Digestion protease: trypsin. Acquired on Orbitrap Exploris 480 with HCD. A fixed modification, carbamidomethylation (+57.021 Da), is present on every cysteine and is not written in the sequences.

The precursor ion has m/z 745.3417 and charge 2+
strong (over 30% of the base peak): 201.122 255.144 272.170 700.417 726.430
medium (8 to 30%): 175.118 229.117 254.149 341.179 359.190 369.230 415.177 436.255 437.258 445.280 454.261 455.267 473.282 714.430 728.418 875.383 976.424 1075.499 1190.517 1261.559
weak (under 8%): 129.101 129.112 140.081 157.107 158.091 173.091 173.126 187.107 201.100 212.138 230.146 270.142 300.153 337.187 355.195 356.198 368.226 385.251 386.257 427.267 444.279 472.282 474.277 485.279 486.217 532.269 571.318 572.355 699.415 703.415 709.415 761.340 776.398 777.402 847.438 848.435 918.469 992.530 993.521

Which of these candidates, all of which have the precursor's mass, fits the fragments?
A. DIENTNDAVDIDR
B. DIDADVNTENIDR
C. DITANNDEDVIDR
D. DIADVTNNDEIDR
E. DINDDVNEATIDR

D: DIADVTNNDEIDR. Matched b and y ion counts: 3 for A, 5 for B, 3 for C, 11 for D and 3 for E.

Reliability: confident, 99%
Identified fragments: 175.118 -> y1; 532.269 -> y4; 761.340 -> y6; 875.383 -> y7; 976.424 -> y8; 1075.499 -> y9; 1190.517 -> y10; 1261.559 -> y11; 229.117 -> b2; 300.153 -> b3; 415.177 -> b4; 157.107 -> y1-18; 158.091 -> y1-17; 201.122 -> a2; 129.112 -> R immonium